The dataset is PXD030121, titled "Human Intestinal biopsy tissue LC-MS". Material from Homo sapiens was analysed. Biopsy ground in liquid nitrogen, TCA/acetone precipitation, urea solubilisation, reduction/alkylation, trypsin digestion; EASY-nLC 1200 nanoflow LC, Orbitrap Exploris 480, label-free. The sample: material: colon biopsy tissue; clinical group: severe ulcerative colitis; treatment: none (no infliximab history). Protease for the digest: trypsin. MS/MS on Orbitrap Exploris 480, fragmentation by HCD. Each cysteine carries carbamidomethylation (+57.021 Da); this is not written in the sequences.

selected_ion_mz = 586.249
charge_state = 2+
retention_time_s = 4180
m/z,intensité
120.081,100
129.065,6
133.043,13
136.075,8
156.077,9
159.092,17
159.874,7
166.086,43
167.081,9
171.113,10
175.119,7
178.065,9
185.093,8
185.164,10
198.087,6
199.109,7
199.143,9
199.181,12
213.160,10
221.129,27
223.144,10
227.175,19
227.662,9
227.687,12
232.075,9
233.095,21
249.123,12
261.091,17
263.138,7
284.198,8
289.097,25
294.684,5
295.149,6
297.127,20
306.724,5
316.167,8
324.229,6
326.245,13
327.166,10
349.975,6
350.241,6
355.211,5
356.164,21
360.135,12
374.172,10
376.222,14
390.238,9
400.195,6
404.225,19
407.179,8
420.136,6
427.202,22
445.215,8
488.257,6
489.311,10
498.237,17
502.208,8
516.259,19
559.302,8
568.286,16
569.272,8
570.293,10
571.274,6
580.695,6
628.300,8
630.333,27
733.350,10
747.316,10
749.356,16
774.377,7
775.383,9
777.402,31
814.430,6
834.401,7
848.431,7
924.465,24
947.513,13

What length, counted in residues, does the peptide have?
Residues: 10.

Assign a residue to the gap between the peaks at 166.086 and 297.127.
The gap equals 131.041 and corresponds to methionine (M), which has a residue mass of 131.040.

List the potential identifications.
- EMLAAACQMF (0.99)

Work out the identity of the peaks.
m/z 120.081: immonium F
m/z 133.043: immonium C(cam)
m/z 166.086: y1
m/z 233.095: a2
m/z 261.091: b2
m/z 297.127: y2
m/z 316.167: internal-MLA
m/z 356.164: b3-H2O
m/z 360.135: internal-ACQ
m/z 374.172: b3
m/z 407.179: y3-H2O
m/z 420.136: internal-CQM
m/z 427.202: b4-H2O
m/z 445.215: b4
m/z 488.257: a5
m/z 498.237: b5-H2O
m/z 516.259: b5
m/z 569.272: b6-H2O
m/z 747.316: b7

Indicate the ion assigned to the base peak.
What appears at m/z 120.081 is immonium F, namely the immonium ion of phenylalanine.

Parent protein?
Flotillin-1 (FLOT1, O75955), residues 79 to 88.